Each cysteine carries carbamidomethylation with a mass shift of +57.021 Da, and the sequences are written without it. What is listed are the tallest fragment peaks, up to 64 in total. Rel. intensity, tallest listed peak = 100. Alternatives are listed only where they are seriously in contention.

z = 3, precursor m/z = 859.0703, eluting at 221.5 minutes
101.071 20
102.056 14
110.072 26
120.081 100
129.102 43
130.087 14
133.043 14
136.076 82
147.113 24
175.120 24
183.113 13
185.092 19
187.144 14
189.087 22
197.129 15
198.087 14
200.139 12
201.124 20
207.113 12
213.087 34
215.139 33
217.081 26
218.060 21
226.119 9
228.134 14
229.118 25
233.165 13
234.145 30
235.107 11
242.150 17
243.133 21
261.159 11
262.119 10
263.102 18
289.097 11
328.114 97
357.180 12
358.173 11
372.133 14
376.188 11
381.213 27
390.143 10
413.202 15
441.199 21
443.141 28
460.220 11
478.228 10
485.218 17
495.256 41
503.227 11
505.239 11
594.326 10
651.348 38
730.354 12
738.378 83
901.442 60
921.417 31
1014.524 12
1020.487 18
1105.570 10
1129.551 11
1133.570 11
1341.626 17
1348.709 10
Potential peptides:
1. GCATLQVEIFDPDDLYSGVNFSK (almost certain)
Modifications: only the fixed ones
Precursor error: -2.2 ppm
Backbone bonds with an ion: 16 of 22
Protein's organism: Homo sapiens
Measured neutral mass: 2574.189 Da
Residues whose order the peaks leave open: G1-C2, Q6-V7, E8-D11, P12-D13
Interpreted peaks:
m/z 101.071: immonium Q
m/z 102.056: immonium E
m/z 120.081: immonium F
m/z 129.102: y1-H2O
m/z 130.087: y1-NH3
m/z 133.043: immonium C(cam)
m/z 136.076: immonium Y
m/z 147.113: y1
m/z 185.092: int DP-CO
m/z 187.144: int TL-CO
m/z 197.129: int TL-H2O
m/z 200.139: int QV-CO
m/z 201.124: int VE-CO
m/z 207.113: int FS-CO
m/z 213.087: int DP
m/z 215.139: int TL
m/z 218.060: b2
m/z 228.134: int QV
m/z 229.118: int VE
m/z 233.165: int IF-CO
m/z 234.145: y2
m/z 235.107: int FS
m/z 242.150: int LQ
m/z 243.133: int EI
m/z 261.159: int IF
m/z 262.119: int NF
m/z 263.102: int FD
m/z 289.097: b3
m/z 328.114: int DPD
m/z 357.180: int QVE
m/z 358.173: int SGVN
m/z 372.133: b4-H2O
m/z 376.188: int IFD
m/z 381.213: y3
m/z 390.143: b4
m/z 441.199: int PDDL
m/z 443.141: int DPDD
m/z 478.228: y4-NH3
m/z 485.218: b5-H2O
m/z 495.256: y4
m/z 503.227: b5
m/z 594.326: y5
m/z 651.348: y6
m/z 730.354: b7
m/z 738.378: y7
m/z 901.442: y8
m/z 1014.524: y9
m/z 1129.551: y10
m/z 1341.626: y12

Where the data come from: organism=Homo sapiens. Experimental condition: material: peripheral blood mononuclear cells; treatment: inflammatory stimulation plus dexamethasone; extract: cytoplasmic proteins. Digestion enzyme: trypsin. MS/MS fragmentation: HCD.